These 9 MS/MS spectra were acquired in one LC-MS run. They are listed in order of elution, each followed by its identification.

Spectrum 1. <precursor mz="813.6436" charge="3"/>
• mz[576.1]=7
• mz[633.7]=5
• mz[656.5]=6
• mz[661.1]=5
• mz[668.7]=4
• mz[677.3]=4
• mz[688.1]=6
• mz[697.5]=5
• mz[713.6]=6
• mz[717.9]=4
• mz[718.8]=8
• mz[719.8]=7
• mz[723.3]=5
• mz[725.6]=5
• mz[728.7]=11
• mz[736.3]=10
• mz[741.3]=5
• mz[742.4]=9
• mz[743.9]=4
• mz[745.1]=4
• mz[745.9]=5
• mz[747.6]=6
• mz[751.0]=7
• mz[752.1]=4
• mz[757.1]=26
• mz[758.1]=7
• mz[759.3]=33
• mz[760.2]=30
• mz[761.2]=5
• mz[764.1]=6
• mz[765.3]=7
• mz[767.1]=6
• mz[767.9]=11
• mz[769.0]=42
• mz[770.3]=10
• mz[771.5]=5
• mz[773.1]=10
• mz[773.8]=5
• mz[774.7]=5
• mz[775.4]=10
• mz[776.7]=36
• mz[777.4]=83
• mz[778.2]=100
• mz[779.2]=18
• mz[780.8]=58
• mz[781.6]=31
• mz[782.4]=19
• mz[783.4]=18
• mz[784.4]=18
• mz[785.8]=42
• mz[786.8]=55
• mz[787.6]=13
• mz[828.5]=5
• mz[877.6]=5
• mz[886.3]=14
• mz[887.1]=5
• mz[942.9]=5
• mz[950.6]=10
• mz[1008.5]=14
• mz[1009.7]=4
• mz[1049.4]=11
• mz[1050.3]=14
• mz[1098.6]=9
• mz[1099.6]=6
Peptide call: IET[+79.9663]DEEESC[+58.0055]DNAHGDANQPAR
Conf.: 0.90
Other possibilities: nothing close
Taxon: Homo sapiens
Identified fragments: 656.5 [y6], 728.7 [b12-H2O²⁺], 780.8 [p-H3PO4³⁺], 785.8 [b14-H3PO4²⁺], 886.3 [y16²⁺], 1008.5 [y18²⁺]

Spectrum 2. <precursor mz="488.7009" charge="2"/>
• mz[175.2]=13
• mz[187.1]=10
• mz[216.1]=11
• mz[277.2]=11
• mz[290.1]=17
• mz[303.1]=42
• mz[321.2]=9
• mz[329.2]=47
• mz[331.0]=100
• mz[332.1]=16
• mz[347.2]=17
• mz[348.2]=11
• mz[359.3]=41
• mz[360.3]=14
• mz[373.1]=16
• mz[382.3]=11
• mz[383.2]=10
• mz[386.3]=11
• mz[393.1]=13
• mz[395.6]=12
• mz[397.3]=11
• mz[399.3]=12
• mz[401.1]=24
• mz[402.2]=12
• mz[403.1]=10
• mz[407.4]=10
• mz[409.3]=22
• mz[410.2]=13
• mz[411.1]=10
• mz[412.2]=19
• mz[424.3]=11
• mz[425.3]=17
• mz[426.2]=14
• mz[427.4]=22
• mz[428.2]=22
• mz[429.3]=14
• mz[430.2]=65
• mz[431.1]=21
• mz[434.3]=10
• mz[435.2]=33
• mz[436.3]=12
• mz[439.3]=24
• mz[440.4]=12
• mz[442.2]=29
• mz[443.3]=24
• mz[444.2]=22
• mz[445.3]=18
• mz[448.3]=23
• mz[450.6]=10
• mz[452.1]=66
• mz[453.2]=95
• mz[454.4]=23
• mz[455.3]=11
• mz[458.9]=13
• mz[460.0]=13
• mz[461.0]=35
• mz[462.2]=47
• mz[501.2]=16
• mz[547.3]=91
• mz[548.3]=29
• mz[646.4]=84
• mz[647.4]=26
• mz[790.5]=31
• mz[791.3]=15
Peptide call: SY(+79.97)VAWDR
Conf.: 0.95
Other possibilities: nothing close
Calculated mass: 975.3851 Da; Error: +2.1 ppm; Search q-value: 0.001; Taxon: Homo sapiens
Identified fragments: 175.2 [y1], 290.1 [y2], 303.1 [a2], 331.0 [b2], 412.2 [b3-H2O], 430.2 [b3], 431.1 [b3+i], 501.2 [b4], 547.3 [y4], 548.3 [y4+i], 646.4 [y5], 647.4 [y5+i]

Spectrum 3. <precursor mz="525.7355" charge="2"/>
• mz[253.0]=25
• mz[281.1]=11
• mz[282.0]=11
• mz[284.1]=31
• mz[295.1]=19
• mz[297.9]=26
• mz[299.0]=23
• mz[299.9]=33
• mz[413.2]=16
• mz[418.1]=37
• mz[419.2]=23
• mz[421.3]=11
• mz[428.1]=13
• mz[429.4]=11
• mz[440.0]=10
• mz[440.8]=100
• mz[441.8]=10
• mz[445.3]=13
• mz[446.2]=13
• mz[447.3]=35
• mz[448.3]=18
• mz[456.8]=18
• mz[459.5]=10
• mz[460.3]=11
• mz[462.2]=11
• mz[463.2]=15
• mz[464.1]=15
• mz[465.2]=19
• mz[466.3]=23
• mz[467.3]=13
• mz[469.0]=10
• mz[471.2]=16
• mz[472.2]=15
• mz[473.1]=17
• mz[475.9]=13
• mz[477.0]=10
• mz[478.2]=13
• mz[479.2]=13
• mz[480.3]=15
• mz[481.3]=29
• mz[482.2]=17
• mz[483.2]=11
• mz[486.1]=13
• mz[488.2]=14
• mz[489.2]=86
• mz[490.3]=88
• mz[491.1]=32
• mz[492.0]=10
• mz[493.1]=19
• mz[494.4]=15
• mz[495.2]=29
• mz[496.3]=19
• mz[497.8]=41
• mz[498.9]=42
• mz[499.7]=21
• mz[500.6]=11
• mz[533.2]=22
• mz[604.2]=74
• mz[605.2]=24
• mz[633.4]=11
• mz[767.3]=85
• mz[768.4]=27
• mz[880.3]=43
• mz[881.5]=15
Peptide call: AVLYADY(+79.97)R
Conf.: 0.99
Other possibilities: nothing close
Calculated mass: 1049.4583 Da; Error: -1.8 ppm; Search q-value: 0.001; Taxon: Homo sapiens
Identified fragments: 284.1 [b3], 418.1 [y2], 440.8 [y6²⁺], 447.3 [b4], 490.3 [y7²⁺], 533.2 [y3], 604.2 [y4], 605.2 [y4+i], 767.3 [y5], 768.4 [y5+i], 880.3 [y6], 881.5 [y6+i]

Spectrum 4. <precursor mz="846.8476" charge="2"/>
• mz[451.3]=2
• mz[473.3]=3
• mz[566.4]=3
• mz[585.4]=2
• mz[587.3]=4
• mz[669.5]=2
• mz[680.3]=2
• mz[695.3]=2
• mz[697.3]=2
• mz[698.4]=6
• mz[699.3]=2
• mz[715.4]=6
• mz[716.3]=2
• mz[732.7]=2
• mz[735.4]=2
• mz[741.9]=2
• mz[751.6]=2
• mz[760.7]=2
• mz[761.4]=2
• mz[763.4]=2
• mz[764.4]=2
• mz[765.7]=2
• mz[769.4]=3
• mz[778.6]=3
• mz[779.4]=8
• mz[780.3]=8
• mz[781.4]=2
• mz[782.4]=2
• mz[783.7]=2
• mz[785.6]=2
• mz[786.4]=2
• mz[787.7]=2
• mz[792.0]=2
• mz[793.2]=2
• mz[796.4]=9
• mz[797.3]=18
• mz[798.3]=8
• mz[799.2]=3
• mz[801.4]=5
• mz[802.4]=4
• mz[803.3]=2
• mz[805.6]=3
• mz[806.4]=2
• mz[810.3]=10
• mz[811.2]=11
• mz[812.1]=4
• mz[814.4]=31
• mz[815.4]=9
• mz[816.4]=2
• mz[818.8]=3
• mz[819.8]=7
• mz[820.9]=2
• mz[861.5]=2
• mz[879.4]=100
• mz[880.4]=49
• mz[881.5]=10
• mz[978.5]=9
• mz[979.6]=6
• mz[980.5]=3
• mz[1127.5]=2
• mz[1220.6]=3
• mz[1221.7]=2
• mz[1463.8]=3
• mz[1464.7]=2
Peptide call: TQY(+79.97)NQVPSEDFER
Conf.: 0.90
Other possibilities: T(+79.97)QYNQVPSEDFER, probability 0.05
The site of the modification is ambiguous.
Calculated mass: 1691.6828 Da; Error: -1.3 ppm; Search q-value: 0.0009; Taxon: Homo sapiens
Identified fragments, assuming the first: 451.3 [y3], 473.3 [b3], 566.4 [y4], 587.3 [b4], 695.3 [y5], 697.3 [b5-H2O], 698.4 [b5-NH3], 699.3 [b5-NH3+i], 715.4 [b5], 716.3 [b5+i], 786.4 [a6], 796.4 [b6-H2O or y12²⁺], 797.3 [b6-NH3], 798.3 [b6-NH3+i], 814.4 [b6], 815.4 [b6+i], 879.4 [y7], 880.4 [y7+i], 978.5 [y8], 979.6 [y8+i], 1127.5 [b9], 1220.6 [y10], 1221.7 [y10+i], 1463.8 [y11], 1464.7 [y11+i]

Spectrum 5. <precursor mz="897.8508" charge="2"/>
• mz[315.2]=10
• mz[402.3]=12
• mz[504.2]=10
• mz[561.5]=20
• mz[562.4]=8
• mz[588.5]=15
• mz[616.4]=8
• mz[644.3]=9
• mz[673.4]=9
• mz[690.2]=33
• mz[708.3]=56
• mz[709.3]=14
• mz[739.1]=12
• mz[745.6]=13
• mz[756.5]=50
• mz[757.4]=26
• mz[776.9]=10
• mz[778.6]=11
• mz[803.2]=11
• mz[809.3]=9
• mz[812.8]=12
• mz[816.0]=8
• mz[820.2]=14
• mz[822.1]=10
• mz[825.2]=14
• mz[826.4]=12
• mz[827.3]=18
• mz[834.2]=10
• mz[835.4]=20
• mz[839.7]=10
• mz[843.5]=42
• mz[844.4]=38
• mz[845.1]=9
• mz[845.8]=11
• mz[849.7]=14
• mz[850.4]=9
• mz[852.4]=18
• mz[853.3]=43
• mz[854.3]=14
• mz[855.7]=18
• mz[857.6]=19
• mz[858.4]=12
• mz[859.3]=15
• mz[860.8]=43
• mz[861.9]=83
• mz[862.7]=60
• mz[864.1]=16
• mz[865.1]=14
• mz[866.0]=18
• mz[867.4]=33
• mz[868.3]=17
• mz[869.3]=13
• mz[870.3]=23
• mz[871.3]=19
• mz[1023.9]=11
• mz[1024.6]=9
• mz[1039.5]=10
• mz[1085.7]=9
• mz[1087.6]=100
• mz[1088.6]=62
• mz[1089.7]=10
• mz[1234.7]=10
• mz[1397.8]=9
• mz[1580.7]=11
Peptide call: SDDY(+79.97)M(+15.99)PM(+15.99)SPASVSAPK
Conf.: 0.95
Other possibilities: nothing close
Calculated mass: 1793.6889 Da; Error: -1.0 ppm; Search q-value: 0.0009; Taxon: Homo sapiens
Identified fragments: 315.2 [y3], 402.3 [y4], 588.5 [y6], 690.2 [b5-H2O], 708.3 [b5], 709.3 [b5+i], 756.5 [y8], 757.4 [y8+i], 843.5 [y9], 1039.5 [b8], 1087.6 [y11], 1088.6 [y11+i], 1234.7 [y12]

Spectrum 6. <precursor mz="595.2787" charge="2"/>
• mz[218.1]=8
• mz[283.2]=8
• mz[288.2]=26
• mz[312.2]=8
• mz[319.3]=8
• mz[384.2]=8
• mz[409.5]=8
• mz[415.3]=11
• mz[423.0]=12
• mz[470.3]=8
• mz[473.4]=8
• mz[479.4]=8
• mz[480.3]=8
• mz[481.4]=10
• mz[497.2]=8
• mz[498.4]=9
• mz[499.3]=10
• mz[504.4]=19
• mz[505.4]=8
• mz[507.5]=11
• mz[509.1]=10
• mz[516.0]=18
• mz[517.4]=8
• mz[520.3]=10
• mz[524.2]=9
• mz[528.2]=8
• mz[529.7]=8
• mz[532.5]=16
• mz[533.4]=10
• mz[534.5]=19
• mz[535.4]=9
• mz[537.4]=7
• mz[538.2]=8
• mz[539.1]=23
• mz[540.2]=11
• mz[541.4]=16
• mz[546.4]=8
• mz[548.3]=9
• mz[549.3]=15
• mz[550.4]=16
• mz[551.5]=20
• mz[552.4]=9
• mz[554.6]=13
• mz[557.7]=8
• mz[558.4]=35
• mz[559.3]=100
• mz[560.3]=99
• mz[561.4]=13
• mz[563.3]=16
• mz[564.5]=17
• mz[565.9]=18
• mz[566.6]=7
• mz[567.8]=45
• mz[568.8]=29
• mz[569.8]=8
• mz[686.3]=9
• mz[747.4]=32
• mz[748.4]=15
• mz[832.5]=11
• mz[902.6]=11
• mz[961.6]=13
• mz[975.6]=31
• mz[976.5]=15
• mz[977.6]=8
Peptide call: ITDLY(+79.97)TDLR
Conf.: 0.90
Other possibilities: nothing close
Calculated mass: 1188.5428 Da; Error: +0.1 ppm; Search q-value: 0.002; Taxon: Homo sapiens
Identified fragments: 288.2 [y2], 312.2 [b3-H2O], 479.4 [y7-H2O²⁺], 504.4 [y4], 505.4 [y4+i], 539.1 [y8²⁺], 686.3 [b5], 747.4 [y5], 748.4 [y5+i], 902.6 [b7], 975.6 [y7], 976.5 [y7+i]

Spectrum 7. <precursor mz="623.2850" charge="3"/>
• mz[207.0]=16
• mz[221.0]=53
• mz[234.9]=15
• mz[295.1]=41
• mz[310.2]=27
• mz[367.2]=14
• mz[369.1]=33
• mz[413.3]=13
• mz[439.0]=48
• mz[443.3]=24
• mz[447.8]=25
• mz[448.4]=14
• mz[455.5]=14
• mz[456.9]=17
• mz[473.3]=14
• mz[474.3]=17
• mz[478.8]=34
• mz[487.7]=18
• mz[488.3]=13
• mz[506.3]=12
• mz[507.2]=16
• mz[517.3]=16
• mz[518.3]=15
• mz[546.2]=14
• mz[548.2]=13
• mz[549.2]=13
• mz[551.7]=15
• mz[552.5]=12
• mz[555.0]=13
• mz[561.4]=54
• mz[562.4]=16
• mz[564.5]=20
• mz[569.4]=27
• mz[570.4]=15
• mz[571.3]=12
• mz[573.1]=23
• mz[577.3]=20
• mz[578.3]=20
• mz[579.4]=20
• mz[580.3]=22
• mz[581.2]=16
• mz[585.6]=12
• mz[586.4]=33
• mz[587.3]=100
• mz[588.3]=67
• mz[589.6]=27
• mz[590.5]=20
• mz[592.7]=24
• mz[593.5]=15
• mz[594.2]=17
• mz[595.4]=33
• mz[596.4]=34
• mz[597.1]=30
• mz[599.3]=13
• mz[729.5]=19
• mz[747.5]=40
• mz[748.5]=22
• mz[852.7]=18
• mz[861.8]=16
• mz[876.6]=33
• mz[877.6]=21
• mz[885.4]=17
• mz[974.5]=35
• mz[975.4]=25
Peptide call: KEEADY(+79.97)SAFGTDTLIK
Conf.: 0.85
Other possibilities: nothing close
Calculated mass: 1866.8288 Da; Error: +2.3 ppm; Taxon: Homo sapiens
Identified fragments: 447.8 [y8²⁺], 474.3 [y4], 478.8 [b8-H2O²⁺], 487.7 [b8²⁺], 561.4 [b9²⁺], 589.6 [y5 or b10²⁺], 729.5 [y7-H2O], 747.5 [y7], 861.8 [b15²⁺ or y15-H2O²⁺], 885.4 [b7-H2O], 974.5 [b8], 975.4 [b8+i]

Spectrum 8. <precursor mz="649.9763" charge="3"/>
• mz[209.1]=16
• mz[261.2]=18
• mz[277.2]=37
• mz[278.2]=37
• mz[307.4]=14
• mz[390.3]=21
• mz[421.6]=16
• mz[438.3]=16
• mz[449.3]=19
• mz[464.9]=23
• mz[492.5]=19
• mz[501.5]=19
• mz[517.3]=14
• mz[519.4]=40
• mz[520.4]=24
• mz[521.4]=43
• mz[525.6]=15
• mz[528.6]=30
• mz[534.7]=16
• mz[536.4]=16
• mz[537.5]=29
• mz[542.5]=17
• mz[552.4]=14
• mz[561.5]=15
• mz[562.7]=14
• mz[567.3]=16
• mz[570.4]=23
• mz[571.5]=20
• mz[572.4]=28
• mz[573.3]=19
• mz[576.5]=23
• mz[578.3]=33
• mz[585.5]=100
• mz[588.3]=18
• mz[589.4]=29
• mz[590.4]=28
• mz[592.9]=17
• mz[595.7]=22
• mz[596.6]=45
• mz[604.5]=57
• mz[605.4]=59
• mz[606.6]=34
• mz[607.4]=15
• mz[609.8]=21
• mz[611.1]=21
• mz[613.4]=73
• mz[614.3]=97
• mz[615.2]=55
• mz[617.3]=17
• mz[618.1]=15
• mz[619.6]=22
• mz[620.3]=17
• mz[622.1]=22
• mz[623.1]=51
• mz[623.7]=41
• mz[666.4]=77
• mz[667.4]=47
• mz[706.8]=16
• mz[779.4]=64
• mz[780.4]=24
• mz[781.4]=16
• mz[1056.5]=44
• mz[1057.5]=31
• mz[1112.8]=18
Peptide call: GAPTSTVY(+79.97)AQILFEENK
Conf.: 0.85
Other possibilities: nothing close
Calculated mass: 1946.9027 Da; Error: +2.3 ppm; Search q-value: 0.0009; Taxon: Homo sapiens
Identified fragments: 261.2 [y2], 390.3 [y3], 464.9 [b9²⁺], 519.4 [y4], 528.6 [b10²⁺], 576.5 [b11-H2O²⁺], 585.5 [b11²⁺], 614.3 [b7], 666.4 [y5], 779.4 [y6], 780.4 [y6+i], 1056.5 [b10], 1057.5 [b10+i]

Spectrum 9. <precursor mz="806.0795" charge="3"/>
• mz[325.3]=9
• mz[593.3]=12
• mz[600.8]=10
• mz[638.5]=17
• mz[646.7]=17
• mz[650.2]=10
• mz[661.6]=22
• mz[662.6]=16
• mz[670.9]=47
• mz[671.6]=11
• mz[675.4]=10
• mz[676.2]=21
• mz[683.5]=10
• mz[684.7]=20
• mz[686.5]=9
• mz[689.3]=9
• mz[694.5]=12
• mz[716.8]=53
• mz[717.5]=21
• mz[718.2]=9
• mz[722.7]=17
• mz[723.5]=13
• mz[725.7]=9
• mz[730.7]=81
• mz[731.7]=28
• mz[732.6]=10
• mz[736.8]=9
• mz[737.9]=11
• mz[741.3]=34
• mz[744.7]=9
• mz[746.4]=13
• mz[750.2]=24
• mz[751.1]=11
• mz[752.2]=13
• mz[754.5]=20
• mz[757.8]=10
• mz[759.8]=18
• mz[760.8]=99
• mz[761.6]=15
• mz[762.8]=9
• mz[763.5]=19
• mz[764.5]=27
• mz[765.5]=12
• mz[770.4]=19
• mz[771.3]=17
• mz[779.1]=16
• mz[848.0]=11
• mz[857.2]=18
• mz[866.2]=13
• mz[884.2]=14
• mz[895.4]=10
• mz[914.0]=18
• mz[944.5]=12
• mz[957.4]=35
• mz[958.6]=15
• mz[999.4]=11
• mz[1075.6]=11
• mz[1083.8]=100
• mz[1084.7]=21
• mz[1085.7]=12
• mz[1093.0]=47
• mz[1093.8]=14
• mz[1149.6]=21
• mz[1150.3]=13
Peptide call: VSSQGNLIPARPAPAPPLY(+79.97)SSLT
Conf.: 0.90
Other possibilities: nothing close
Calculated mass: 2415.2199 Da; Error: -1.3 ppm; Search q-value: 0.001; Taxon: Homo sapiens
Identified fragments: 646.7 [b13²⁺], 650.2 [y5], 725.7 [y13²⁺], 730.7 [b15²⁺], 760.8 [y14²⁺], 779.1 [b16²⁺], 866.2 [y16²⁺], 884.2 [b18²⁺], 957.4 [y8], 958.6 [y8+i], 1083.8 [b21-H2O²⁺], 1093.0 [b21²⁺]

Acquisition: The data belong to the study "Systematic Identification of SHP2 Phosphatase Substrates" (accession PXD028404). Taxon: Homo sapiens. The study identifies direct substrates of the tyrosine phosphatase SHP2 (PTPN11) by combining three phosphoproteomic experiments in SHP2-knockout HEK293 cells re-expressing wild-type or substrate-trapping (C459S/D425A) SHP2 after EGF stimulation. The experiments are pull-down of the trapping mutant complex, global phosphotyrosine profiling, and an in vitro dephosphorylation assay of vanadate-released trapped substrates. DOK1 pull-downs were used for validation. Recorded for this sample: strain: HEK293 SHP2 knockout; material: cells; genotype: SHP2 C459S/D425A substrate-trapping mutant; treatment: EGF; extract: global, PT66 phosphotyrosine antibody and PolyMAC enrichment. The proteins underwent trypsin digestion. Fragmentation was carried out by CID, with LTQ Orbitrap Velos as the instrument. The fragment scans are low resolution (about ±0.5 m/z).